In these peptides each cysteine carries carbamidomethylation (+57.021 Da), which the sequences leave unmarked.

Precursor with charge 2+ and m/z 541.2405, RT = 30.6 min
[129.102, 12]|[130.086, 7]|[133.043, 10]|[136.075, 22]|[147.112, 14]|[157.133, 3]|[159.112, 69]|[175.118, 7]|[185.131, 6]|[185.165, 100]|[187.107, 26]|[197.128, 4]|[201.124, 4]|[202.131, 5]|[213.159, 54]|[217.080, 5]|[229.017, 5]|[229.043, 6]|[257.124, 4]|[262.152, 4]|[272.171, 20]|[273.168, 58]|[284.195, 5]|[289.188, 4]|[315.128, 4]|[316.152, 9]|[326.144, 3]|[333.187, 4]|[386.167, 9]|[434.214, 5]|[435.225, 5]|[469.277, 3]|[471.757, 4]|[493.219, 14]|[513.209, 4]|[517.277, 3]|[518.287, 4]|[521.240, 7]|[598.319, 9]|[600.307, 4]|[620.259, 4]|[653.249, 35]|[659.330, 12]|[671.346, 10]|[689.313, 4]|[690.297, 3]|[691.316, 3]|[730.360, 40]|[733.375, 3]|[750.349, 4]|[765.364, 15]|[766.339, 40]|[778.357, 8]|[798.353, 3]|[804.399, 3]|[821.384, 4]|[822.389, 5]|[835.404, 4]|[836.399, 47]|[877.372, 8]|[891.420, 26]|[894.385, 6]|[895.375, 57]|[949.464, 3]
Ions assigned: {"175.118": "y1 +R", "262.152": "y2 +S", "333.187": "y3 +A", "493.219": "y4 +C", "653.249": "y5 +C", "766.339": "y6 +L", "895.375": "y7 +E", "187.107": "b2 +SV", "316.152": "b3 +E", "877.372": "y7-H2O", "159.112": "a2", "133.043": "immonium C(cam)"}
Interpretation: SVELCCASR - 99%
Mods: only the fixed ones
Theoretical neutral mass: 1080.4692 Da
Mass error: -2.6 ppm
Matched intensity: 32%
Bonds covered: 7 of 8
Species: Homo sapiens
Neutral mass: 1080.466 Da
Order taken from the database: S1-V2

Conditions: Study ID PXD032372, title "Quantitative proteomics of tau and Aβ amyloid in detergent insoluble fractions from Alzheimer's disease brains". The biological source of the sample is Homo sapiens. Experimental condition: material: frontal cortex; clinical group: Alzheimer's disease. The peptides result from digestion with trypsin. How were the spectra acquired? On Orbitrap Eclipse, using HCD.